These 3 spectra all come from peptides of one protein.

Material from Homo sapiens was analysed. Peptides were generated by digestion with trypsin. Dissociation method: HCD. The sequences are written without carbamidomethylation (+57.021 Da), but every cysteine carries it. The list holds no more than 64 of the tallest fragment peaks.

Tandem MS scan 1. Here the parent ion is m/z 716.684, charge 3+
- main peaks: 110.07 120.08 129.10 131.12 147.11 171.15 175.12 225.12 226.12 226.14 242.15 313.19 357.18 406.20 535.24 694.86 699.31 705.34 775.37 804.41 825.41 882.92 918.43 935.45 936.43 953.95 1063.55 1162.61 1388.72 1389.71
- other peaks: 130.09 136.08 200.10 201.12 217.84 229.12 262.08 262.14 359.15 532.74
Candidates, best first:
1. LQAADTCPEVKMVGLEGSDK, 0.99
Peak labels:
147.11	y1
262.14	y2
406.20	y4
535.24	y5
705.34	y7
804.41	y8
935.45	y9
1063.55	y10
1162.61	y11
1388.72	y13
694.86	y13^2
825.41	y15^2
882.92	y16^2
918.43	y17^2
953.95	y18^2
242.15	b2
313.19	b3
129.10	y1-18
130.09	y1-17
225.12	b2-17
200.10	internal QA
201.12	internal EV-28
229.12	internal EV
262.08	internal TC
357.18	internal GLEG

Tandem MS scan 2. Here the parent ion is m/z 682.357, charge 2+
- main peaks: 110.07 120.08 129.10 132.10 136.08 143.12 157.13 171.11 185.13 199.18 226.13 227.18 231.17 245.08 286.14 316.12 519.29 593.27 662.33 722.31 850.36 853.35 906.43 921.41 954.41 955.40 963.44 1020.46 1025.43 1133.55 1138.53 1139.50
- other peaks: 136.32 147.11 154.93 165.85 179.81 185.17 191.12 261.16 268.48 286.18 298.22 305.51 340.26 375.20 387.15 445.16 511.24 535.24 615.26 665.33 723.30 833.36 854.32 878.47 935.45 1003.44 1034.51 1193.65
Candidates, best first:
1. VADEAEKYNLVL, 0.99
Peak labels:
132.10	y1
231.17	y2
171.11	b2
286.14	b3
615.26	b6
906.43	b8
1020.46	b9
1133.55	b10
1003.44	b9-17
143.12	a2
316.12	internal ADE
387.15	internal ADEA
445.16	internal DEAE
519.29	internal KYNL
136.08	imm(Y)

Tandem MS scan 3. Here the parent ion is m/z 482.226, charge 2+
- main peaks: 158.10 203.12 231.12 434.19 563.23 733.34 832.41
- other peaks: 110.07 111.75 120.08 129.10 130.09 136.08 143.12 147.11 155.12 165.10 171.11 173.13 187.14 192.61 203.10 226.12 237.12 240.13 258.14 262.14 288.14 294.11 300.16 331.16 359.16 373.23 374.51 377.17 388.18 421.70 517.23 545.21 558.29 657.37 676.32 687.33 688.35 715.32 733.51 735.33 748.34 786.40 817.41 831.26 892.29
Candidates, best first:
1. MVGLEGS(fo)DK, 0.90
Peak labels:
147.11	y1
262.14	y2
377.17	y3
434.19	y4
563.23	y5
676.32	y6
733.34	y7
832.41	y8
231.12	b2
288.14	b3
129.10	y1-18
130.09	y1-17
359.16	y3-18
715.32	y7-18
203.12	a2
143.12	internal GL-28
171.11	internal GL
300.16	internal GLE

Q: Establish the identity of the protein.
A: Ficolin-2 (FCN2, Q15485).

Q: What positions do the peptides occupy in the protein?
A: LQAADTCPEVKMVGLEGSDK (26-45), MVGLEGSDK (37-45), VADEAEKYNLVL (212-223).

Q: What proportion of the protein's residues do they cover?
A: The peptides include 32 of the 313 residues of the protein (10%).